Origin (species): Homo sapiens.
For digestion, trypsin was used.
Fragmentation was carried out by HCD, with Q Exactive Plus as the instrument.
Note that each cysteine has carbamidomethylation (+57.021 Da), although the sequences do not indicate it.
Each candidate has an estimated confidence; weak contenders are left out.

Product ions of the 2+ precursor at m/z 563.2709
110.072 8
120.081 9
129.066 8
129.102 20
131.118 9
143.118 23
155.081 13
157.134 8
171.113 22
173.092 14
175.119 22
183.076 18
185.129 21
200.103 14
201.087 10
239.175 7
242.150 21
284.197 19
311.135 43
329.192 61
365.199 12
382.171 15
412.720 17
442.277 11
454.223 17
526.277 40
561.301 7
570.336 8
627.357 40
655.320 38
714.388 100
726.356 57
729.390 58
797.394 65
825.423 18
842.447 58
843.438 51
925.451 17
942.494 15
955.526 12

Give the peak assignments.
[(175.119, "y1"), (526.277, "y4"), (655.320, "y5"), (726.356, "y6"), (797.394, "y7"), (925.451, "y8"), (201.087, "b2"), (454.223, "y8-H2O^2+"), (183.076, "b2-H2O"), (311.135, "b3-H2O"), (382.171, "b4-H2O"), (173.092, "a2"), (120.081, "imm F")]

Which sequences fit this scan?
EAQAAEGFFR
How sure: confident, 99%

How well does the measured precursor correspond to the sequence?
The error is +1.9 ppm, given a calculated m/z of 563.2698.

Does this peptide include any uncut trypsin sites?
No, none.